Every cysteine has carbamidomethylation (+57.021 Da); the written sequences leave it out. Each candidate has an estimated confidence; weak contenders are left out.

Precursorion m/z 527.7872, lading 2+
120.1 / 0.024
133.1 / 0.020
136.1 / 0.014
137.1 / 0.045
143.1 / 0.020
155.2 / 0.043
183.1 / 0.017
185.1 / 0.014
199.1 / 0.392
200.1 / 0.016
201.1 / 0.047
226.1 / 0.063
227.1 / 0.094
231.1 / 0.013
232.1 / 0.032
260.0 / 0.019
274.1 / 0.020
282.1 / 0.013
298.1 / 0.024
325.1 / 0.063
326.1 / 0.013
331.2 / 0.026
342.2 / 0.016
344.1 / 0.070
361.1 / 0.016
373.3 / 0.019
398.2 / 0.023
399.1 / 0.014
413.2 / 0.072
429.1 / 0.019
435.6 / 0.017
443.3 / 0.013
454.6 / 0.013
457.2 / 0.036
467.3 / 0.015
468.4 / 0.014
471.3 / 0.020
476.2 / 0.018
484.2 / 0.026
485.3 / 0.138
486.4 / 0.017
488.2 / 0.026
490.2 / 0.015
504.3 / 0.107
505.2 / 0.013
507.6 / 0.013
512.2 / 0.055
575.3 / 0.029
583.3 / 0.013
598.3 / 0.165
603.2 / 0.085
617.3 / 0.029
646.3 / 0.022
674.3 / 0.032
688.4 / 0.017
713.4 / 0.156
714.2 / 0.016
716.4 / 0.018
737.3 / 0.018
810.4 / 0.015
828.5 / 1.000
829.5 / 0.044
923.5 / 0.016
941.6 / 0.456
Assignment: ILDDICVAK[Label:13C(6)15N(2)]
Chance of being right: 99%
Other contenders: n/a
Modifications: a heavy SILAC label on K9
Precursor error: -2.0 ppm
Matched intensity: 66%
Bond coverage: 7 of 8
Taxon: Homo sapiens
Precursor neutral mass: 1053.560 Da
Interpreted peaks: y1 = 155.2, y2 = 226.1, y4 = 485.3, y5 = 598.3, y6 = 713.4, y7 = 828.5, y8 = 941.6, b2 = 227.1, b4 = 457.2, y1-H2O = 137.1, a2 = 199.1, y4 M+1 = 486.4, y6 M+1 = 714.2

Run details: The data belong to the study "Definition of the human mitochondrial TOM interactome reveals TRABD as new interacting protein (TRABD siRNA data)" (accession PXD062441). Species sampled: Homo sapiens. Sample conditions: strain: HEK293 Flp-In T-REx; material: whole cell lysate; medium: SILAC DMEM high glucose with 10% dialyzed FBS; time: 72 h after siRNA transfection; silac mix: TRABD siRNA versus non-targeting siRNA. The peptides result from digestion with trypsin. Tandem mass spectra were obtained on Orbitrap Ascend by means of HCD fragmentation. The fragment scans are low resolution (about ±0.5 m/z).